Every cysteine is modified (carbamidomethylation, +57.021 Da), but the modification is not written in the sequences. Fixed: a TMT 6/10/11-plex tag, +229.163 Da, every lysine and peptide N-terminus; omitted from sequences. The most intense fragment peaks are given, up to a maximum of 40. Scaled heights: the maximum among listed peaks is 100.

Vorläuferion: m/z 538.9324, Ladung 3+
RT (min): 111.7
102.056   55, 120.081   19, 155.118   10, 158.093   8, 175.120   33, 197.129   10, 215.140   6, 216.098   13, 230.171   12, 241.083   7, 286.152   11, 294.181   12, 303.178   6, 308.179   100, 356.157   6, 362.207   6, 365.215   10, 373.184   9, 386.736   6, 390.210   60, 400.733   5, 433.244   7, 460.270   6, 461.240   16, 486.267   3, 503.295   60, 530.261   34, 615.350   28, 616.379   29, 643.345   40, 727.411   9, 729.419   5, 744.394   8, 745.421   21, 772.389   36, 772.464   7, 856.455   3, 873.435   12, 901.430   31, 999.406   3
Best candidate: CAS(+79.97)LEEILSQR
Match confidence: very high
Modifications: phosphorylation on S3
Molecular formula: C61[13C]4H113N17[15N]O25PS
Theoretical neutral mass: 1613.7687 Da
Share of listed intensity explained: 67%
Taxon: Mus musculus
Observed mass: 1613.775 Da
Stretches of unproven order: C1-A2, S3-E5
Fragment matches: [(102.056, "E immonium"), (158.093, "y1-NH3"), (175.120, "y1"), (216.098, "internal-SQ"), (230.171, "cleaved tag"), (286.152, "y2-NH3"), (303.178, "y2"), (362.207, "a1"), (373.184, "y3-NH3"), (390.210, "y3"), (433.244, "a2"), (461.240, "b2"), (486.267, "y4-NH3"), (503.295, "y4"), (530.261, "b3-H3PO4"), (616.379, "y5"), (643.345, "b4-H3PO4"), (727.411, "y6-H2O"), (745.421, "y6"), (772.389, "b5-H3PO4"), (856.455, "y7-H2O"), (901.430, "b6-H3PO4"), (999.406, "b6")]

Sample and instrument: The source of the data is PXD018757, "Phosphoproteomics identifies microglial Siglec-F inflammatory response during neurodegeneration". The sample analysed here came from Mus musculus. Conditions of this sample: method: TMT labelled, phosphopeptide enrichment, LC-MS/MS. The peptides result from digestion with trypsin. The fragments were produced by HCD.